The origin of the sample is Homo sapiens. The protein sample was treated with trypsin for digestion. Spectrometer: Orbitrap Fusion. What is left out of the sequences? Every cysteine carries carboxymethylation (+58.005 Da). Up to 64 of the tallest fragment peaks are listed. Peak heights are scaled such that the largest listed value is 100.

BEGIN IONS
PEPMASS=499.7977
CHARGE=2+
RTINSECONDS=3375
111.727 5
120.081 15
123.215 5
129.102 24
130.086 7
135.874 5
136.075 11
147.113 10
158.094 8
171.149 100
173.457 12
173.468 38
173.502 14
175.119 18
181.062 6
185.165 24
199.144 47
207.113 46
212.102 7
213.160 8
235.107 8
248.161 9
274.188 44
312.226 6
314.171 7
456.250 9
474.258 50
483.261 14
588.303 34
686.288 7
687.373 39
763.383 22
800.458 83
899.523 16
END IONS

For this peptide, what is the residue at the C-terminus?
The residue is lysine (K).

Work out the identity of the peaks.
* 147.113 = y1 +K
* 248.161 = y2 +T
* 474.258 = y4 +PE
* 588.303 = y5 +N
* 687.373 = y6 +V
* 800.458 = y7 +I
* 899.523 = y8 +V
* 199.144 = b2 +VV
* 312.226 = b3 +I
* 129.102 = y1-H2O
* 130.086 = y1-NH3
* 456.250 = y4-H2O
* 171.149 = a2
* 185.165 = internal-VI-CO
* 212.102 = internal-NP
* 213.160 = internal-VI

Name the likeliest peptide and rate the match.
- VVIVNPETK	0.99